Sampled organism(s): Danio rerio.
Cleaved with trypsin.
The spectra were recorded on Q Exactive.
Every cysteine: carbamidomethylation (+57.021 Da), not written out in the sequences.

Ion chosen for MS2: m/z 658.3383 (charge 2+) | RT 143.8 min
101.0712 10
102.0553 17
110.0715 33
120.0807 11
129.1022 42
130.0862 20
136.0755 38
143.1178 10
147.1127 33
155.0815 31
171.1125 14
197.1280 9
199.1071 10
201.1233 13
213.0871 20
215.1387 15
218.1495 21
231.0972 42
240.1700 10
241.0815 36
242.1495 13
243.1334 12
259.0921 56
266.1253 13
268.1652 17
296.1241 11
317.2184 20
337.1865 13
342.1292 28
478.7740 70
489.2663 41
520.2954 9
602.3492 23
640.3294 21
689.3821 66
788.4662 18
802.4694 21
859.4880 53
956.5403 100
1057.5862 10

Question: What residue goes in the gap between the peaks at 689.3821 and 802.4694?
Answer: Spacing 113.0873 -> leucine or isoleucine (L/I), residue mass 113.0841.

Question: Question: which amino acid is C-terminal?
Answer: That is lysine (K).

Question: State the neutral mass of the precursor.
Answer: Computed: 1314.662 Da. Method: (m/z − 1.00728) × 2.

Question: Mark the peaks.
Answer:
| m/z | ion |
|---|---|
| 102.0553 | a1 |
| 129.1022 | y1-H2O |
| 130.0862 | y1-NH3 |
| 143.1178 | internal-GL-CO |
| 147.1127 | y1 |
| 155.0815 | internal-PG |
| 171.1125 | internal-GL |
| 199.1071 | internal-TP |
| 201.1233 | y2-NH3 |
| 218.1495 | y2 |
| 231.0972 | a2 |
| 241.0815 | b2-H2O |
| 259.0921 | b2 |
| 268.1652 | internal-PGL |
| 317.2184 | y3 |
| 342.1292 | b3-H2O |
| 478.7740 | y10²⁺ |
| 489.2663 | y5 |
| 520.2954 | y11-H2O²⁺ |
| 602.3492 | y6 |
| 689.3821 | y7 |
| 802.4694 | y8 |
| 859.4880 | y9 |
| 956.5403 | y10 |
| 1057.5862 | y11 |

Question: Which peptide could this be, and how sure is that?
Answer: EETPGLSIGDVAK
Posterior probability: 99%